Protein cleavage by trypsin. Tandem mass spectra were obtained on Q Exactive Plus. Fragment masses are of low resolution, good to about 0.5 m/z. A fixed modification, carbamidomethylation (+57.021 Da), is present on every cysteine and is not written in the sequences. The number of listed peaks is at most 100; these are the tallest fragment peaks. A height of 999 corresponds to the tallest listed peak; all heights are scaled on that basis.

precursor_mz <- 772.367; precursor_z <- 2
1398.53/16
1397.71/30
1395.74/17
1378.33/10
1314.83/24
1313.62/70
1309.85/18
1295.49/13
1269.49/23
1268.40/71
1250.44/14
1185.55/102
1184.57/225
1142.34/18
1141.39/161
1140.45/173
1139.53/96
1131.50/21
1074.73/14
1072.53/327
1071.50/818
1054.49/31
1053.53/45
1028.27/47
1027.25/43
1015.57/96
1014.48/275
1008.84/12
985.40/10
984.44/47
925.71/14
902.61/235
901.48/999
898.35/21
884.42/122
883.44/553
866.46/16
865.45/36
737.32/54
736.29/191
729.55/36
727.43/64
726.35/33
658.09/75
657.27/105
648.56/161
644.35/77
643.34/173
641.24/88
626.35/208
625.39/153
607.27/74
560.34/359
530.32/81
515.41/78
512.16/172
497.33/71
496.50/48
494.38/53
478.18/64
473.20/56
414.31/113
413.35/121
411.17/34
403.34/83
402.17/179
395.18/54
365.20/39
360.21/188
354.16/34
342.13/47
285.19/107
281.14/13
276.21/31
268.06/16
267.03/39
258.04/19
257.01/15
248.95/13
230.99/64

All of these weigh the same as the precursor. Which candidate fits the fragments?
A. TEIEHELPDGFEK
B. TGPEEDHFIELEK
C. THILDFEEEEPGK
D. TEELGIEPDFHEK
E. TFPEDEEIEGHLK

(D)

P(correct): 95%
Identified fragments:
230.99 b(2)
276.21 y(2)
342.13 b(3)-H2O
360.21 b(3)
395.18 y(3)-H2O
413.35 y(3)
473.20 b(4)
512.16 b(5)-H2O
530.32 b(5)
560.34 y(4)
625.39 b(6)-H2O
643.34 b(6)
644.35 b(6) M+1
648.56 y(11)-H2O++
657.27 y(11)++ or y(5)-H2O
883.44 y(7)-H2O
901.48 y(7)
902.61 y(7) M+1
984.44 b(9)
985.40 b(9) M+1
1014.48 y(8)
1015.57 y(8) M+1
1053.53 y(9)-H2O
1071.50 y(9)
1072.53 y(9) M+1
1131.50 b(10)
1184.57 y(10)
1185.55 y(10) M+1
1313.62 y(11)
1397.71 b(12)
1398.53 b(12) M+1